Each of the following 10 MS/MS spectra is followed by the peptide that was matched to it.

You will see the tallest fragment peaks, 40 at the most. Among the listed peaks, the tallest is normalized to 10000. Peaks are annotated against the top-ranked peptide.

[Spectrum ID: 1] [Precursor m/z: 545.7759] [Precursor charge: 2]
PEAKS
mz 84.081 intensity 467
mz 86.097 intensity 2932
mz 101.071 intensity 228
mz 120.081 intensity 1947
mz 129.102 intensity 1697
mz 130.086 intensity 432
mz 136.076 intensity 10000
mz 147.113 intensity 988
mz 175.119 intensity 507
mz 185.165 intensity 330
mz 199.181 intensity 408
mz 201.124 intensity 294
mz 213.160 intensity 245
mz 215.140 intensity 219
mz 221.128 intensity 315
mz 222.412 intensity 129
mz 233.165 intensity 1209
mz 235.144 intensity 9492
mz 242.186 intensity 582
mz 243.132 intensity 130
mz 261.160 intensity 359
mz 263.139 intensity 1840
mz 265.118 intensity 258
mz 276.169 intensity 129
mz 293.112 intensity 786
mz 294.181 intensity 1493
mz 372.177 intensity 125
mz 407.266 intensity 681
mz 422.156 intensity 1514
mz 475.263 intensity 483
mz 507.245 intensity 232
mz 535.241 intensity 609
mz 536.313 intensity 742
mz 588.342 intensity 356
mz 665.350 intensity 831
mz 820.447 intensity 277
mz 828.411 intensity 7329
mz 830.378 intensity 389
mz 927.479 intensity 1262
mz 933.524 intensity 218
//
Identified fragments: 147.113 y1; 294.181 y2; 407.266 y3; 536.313 y4; 665.350 y5; 828.411 y6; 927.479 y7; 263.139 b2; 129.102 y1-H2O; 130.086 y1-NH3; 276.169 y2-H2O; 235.144 a2; 215.140 int(EL-CO); 233.165 int(LF-CO); 243.132 int(EL); 261.160 int(LF); 265.118 int(YE-CO); 293.112 int(YE); 372.177 int(EEL); 422.156 int(YEE); 535.241 int(YEEL); 84.081 Imm-K-NH3; 86.097 Imm-L/I; 120.081 Imm-F; 136.076 Imm-Y
First choice: YVYEELFK (high)
Monoisotopic mass: 1089.5383 Da | Share of listed intensity explained: 90% | From protein: Disease resistance protein (TIR-NBS class) (At4g09420, Q9M0Q0)

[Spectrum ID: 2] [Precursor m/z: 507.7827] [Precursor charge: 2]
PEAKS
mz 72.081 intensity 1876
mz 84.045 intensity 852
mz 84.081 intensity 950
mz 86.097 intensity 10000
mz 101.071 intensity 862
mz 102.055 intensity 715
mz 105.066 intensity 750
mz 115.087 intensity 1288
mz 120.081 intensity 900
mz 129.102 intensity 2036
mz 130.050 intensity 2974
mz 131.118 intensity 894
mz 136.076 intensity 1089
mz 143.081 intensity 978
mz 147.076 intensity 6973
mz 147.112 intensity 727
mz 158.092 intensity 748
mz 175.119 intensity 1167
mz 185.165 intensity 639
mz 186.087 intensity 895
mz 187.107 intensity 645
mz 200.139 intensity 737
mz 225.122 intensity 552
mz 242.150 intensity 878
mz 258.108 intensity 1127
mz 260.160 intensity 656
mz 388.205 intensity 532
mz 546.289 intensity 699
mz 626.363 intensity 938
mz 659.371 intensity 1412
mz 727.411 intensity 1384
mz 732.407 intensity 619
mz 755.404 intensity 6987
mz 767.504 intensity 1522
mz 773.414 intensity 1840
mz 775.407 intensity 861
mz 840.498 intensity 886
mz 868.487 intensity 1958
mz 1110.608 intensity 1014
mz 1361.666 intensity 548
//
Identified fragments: 175.119 y1; 546.289 y4; 659.371 y5; 773.414 y6; 242.150 b2; 158.092 y1-NH3; 755.404 y6-H2O; 225.122 b2-NH3; 84.045 Imm-E-H2O; 86.097 Imm-L/I; 101.071 Imm-Q; 102.055 Imm-E
First choice: LQNLIEER (high)
Monoisotopic mass: 1013.5506 Da | Share of listed intensity explained: 42%

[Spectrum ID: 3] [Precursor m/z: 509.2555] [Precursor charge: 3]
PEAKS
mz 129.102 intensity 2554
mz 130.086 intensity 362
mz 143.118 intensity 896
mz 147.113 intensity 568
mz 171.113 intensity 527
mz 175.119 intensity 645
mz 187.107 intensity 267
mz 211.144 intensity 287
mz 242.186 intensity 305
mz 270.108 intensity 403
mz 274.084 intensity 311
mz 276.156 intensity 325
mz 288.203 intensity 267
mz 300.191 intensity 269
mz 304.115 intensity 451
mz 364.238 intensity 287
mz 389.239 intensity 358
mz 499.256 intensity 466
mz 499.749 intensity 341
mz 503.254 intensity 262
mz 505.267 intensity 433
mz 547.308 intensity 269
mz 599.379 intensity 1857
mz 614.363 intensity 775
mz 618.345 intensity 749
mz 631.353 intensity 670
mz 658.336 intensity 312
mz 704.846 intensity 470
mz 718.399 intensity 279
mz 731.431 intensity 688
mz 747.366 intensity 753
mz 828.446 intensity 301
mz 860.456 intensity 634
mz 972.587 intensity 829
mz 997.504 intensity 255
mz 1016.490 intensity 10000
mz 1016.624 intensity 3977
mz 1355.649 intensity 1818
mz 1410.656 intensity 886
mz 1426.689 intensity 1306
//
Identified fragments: 175.119 y1; 288.203 y2; 747.366 y6; 860.456 y7; 997.504 y8; 499.256 y8++; 1355.649 y11; 1426.689 y12; 171.113 b2; 704.846 y12-H2O++; 143.118 a2; 503.254 precursor-H2O+++
First choice: VATQEHLSENELR (fairly high)
Monoisotopic mass: 1524.7532 Da | Share of listed intensity explained: 22%

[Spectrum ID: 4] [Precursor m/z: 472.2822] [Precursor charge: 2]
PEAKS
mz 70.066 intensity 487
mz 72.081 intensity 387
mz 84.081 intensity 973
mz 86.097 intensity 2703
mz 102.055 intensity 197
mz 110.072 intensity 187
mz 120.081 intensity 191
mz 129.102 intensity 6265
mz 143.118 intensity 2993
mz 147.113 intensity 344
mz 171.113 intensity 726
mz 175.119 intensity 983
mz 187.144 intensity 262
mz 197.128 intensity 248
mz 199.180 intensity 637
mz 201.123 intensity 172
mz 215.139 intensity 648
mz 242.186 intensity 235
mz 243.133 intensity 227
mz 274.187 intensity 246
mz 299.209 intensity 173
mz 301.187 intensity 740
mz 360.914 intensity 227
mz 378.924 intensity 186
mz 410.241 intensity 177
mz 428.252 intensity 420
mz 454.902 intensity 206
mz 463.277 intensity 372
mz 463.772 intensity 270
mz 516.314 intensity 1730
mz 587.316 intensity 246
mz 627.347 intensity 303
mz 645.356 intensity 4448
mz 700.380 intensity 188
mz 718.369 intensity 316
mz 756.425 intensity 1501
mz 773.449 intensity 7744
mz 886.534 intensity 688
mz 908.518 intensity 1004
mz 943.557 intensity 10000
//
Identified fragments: 175.119 y1; 274.187 y2; 516.314 y4; 645.356 y5; 773.449 y6; 886.534 y7; 171.113 b2; 299.209 b3; 428.252 b4; 627.347 y5-H2O; 756.425 y6-NH3; 410.241 b4-H2O; 143.118 a2; 463.277 precursor-H2O++; 463.772 precursor-NH3++; 943.557 precursor; 215.139 int(EL-CO); 242.186 int(LK); 243.133 int(EL); 72.081 Imm-V; 84.081 Imm-K-NH3; 86.097 Imm-L/I; 102.055 Imm-E
First choice: GLKEELVR (high)
Monoisotopic mass: 942.5498 Da | Share of listed intensity explained: 76%

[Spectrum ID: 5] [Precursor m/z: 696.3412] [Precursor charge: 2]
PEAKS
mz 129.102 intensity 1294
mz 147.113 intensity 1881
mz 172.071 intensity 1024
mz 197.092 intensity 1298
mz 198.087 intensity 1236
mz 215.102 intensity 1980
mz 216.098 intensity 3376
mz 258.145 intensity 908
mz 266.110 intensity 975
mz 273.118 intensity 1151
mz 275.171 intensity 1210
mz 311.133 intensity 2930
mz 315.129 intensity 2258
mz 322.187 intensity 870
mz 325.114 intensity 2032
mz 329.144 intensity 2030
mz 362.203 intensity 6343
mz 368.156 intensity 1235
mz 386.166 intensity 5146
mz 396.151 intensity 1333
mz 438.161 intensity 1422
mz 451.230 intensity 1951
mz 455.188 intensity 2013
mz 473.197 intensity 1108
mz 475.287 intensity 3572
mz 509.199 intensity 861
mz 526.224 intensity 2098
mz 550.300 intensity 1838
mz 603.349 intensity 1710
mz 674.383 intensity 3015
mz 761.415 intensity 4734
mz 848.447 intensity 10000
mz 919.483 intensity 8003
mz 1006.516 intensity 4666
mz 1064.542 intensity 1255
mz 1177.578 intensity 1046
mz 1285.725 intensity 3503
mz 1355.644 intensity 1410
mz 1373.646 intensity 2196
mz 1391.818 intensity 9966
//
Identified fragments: 147.113 y1; 275.171 y2; 362.203 y3; 475.287 y4; 603.349 y5; 674.383 y6; 761.415 y7; 848.447 y8; 919.483 y9; 1006.516 y10; 1177.578 y12; 215.102 b2; 329.144 b3; 386.166 b4; 473.197 b5; 129.102 y1-H2O; 258.145 y2-NH3; 197.092 b2-H2O; 311.133 b3-H2O; 368.156 b4-H2O; 455.188 b5-H2O; 526.224 b6-H2O; 172.071 int(NG); 198.087 int(TN-H2O); 216.098 int(TN); 273.118 int(TNG)
First choice: [+42.0106]-ATNGSASSAQLSQK (high)
Monoisotopic mass: 1390.6688 Da | Share of listed intensity explained: 70%

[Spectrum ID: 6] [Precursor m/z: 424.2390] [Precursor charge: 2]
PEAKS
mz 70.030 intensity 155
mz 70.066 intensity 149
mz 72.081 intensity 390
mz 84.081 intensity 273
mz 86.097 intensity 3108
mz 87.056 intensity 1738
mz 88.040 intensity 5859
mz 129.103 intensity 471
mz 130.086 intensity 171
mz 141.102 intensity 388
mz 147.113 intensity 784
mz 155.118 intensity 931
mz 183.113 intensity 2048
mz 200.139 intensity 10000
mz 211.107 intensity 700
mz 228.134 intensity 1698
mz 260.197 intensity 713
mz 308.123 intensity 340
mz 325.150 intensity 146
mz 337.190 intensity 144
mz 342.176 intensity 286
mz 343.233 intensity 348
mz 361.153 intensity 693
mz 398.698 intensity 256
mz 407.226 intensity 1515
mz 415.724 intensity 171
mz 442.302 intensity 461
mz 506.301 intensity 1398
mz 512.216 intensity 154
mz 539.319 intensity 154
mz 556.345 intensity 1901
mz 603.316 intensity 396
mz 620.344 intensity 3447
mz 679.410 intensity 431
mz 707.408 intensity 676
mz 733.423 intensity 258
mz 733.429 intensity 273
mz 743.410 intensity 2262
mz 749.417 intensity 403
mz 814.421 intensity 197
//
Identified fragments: 147.113 y1; 260.197 y2; 506.301 y4; 620.344 y5; 733.429 y6; 228.134 b2; 342.176 b3; 129.103 y1-H2O; 130.086 y1-NH3; 343.233 y3-CH4SO; 442.302 y4-CH4SO; 556.345 y5-CH4SO; 603.316 y5-NH3; 211.107 b2-NH3; 325.150 b3-NH3; 87.056 a1; 200.139 a2; 415.724 precursor-NH3++; 361.153 int(NVM[+15.9949]); 72.081 Imm-V; 84.081 Imm-K-NH3; 86.097 Imm-L/I
First choice: NLNVM[+15.9949]LK (high)
Monoisotopic mass: 846.4633 Da | Share of listed intensity explained: 64%

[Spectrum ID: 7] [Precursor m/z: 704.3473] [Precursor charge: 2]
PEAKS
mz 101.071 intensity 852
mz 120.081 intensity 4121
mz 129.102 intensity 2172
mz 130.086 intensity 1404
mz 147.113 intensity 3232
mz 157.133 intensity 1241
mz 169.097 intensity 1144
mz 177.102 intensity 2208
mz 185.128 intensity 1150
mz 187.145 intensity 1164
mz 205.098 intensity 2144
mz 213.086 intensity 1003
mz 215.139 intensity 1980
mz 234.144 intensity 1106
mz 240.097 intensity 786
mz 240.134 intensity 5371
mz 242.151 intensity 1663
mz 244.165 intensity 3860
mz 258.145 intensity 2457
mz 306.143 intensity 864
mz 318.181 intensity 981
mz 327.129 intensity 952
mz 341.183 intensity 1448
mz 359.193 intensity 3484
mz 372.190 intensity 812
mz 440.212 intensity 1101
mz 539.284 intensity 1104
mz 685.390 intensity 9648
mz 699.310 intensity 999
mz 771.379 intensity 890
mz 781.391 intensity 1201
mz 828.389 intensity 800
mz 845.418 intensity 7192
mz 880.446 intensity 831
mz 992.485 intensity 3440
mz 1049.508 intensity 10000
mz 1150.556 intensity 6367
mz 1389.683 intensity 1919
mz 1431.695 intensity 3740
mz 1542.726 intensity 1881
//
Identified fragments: 147.113 y1; 685.390 y6; 845.418 y7; 992.485 y8; 1049.508 y9; 1150.556 y10; 258.145 b3; 359.193 b4; 129.102 y1-H2O; 130.086 y1-NH3; 828.389 y7-NH3; 240.134 b3-H2O; 341.183 b4-H2O; 177.102 int(GF-CO); 187.145 int(LT-CO); 205.098 int(GF); 215.139 int(LT); 306.143 int(TGF); 327.129 int(PND); 440.212 int(PNDL); 539.284 int(PNDLV); 120.081 Imm-F
First choice: GSLTGFC[+57.0215]PNDLVK (high)
Monoisotopic mass: 1406.6864 Da | Share of listed intensity explained: 74%

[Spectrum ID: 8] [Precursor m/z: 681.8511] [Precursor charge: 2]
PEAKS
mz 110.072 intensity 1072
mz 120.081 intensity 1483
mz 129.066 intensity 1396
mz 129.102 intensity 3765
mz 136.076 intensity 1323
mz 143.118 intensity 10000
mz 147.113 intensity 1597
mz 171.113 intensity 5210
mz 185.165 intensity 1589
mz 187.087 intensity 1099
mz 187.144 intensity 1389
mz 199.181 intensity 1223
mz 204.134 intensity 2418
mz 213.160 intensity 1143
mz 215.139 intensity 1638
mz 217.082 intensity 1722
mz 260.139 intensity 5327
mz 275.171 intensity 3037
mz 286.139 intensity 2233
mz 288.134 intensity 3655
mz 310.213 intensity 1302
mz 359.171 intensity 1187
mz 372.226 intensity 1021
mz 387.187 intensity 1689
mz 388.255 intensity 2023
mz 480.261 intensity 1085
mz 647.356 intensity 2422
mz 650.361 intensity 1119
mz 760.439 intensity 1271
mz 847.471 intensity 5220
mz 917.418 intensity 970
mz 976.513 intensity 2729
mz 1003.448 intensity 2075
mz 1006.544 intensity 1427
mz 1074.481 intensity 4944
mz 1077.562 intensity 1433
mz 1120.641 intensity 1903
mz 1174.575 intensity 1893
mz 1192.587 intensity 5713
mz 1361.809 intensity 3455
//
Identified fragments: 147.113 y1; 204.134 y2; 275.171 y3; 388.255 y4; 647.356 y6; 760.439 y7; 847.471 y8; 976.513 y9; 1077.562 y10; 1192.587 y11; 171.113 b2; 286.139 b3; 387.187 b4; 129.102 y1-H2O; 1174.575 y11-H2O; 143.118 a2; 129.066 int(AG); 185.165 int(VL-CO); 213.160 int(VL); 217.082 int(DT)
First choice: AVDTESLC[+57.0215]VLAGK (high)
Monoisotopic mass: 1361.6861 Da | Share of listed intensity explained: 60%

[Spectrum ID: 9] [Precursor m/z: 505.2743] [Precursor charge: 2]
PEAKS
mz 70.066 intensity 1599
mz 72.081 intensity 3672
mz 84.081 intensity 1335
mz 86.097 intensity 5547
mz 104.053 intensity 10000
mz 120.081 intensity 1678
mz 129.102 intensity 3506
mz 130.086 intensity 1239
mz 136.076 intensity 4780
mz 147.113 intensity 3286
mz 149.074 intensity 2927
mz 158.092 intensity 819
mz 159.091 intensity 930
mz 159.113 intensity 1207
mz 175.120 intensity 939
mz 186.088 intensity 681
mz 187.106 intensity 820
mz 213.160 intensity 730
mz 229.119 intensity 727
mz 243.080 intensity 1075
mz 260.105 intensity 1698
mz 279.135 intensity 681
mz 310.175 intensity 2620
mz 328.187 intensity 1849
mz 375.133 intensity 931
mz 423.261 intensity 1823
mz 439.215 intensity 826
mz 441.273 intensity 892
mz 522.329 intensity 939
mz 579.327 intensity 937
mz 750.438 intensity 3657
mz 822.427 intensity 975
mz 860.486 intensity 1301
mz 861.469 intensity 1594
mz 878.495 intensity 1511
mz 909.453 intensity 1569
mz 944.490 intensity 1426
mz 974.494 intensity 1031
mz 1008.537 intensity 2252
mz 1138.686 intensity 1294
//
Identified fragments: 147.113 y1; 310.175 y2; 423.261 y3; 522.329 y4; 750.438 y6; 878.495 y7; 260.105 b2; 375.133 b3; 129.102 y1-H2O; 130.086 y1-NH3; 860.486 y7-H2O; 861.469 y7-NH3; 243.080 b2-NH3; 213.160 int(IV); 229.119 int(DI); 328.187 int(DIV); 441.273 int(DIVL); 72.081 Imm-V; 84.081 Imm-K-NH3; 86.097 Imm-L/I; 104.053 Imm-M; 136.076 Imm-Y
First choice: MQDIVLYK (high)
Monoisotopic mass: 1008.5314 Da | Share of listed intensity explained: 71%

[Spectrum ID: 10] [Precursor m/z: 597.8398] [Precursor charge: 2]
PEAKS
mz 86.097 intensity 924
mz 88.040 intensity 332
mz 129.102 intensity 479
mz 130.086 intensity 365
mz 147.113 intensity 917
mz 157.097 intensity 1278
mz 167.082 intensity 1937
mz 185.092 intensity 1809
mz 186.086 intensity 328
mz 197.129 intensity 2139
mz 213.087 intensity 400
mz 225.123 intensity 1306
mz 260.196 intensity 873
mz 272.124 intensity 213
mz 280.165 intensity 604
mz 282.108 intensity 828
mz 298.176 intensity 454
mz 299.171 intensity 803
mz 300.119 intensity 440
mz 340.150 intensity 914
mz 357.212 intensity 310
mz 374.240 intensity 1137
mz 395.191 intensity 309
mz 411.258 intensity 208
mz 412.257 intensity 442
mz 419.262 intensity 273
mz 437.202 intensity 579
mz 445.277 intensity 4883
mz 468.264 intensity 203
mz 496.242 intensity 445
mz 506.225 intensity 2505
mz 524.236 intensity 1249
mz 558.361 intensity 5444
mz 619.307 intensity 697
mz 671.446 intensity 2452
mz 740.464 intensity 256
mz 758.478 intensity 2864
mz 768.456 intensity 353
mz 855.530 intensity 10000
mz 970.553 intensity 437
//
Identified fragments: 147.113 y1; 260.196 y2; 374.240 y3; 445.277 y4; 558.361 y5; 671.446 y6; 758.478 y7; 855.530 y8; 970.553 y9; 225.123 b2; 340.150 b3; 437.202 b4; 524.236 b5; 129.102 y1-H2O; 130.086 y1-NH3; 357.212 y3-NH3; 740.464 y7-H2O; 419.262 y8-H2O++; 506.225 b5-H2O; 619.307 b6-H2O; 197.129 a2; 496.242 a5; 157.097 int(PS-CO); 167.082 int(PS-H2O); 185.092 int(PS); 186.086 int(AN); 213.087 int(DP); 280.165 int(PSL-H2O); 282.108 int(DPS-H2O); 298.176 int(PSL); 299.171 int(IAN); 300.119 int(DPS); 411.258 int(PSLI); 412.257 int(LIAN); 86.097 Imm-L/I; 88.040 Imm-D
First choice: [-17.0265]-QIDPSLIANLK (high)
Monoisotopic mass: 1193.6656 Da | Share of listed intensity explained: 98%

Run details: Sample source (organism): Arabidopsis thaliana. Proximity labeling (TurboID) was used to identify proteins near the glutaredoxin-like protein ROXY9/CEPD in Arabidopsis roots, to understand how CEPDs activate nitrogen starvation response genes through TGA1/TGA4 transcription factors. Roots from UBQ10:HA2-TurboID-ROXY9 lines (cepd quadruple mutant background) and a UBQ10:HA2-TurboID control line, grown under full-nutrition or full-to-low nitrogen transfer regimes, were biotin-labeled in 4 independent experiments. The digestion used trypsin. The data come from Q Exactive HF. Fragment m/z values are singly charged equivalents where a charge could be assigned, and as recorded otherwise.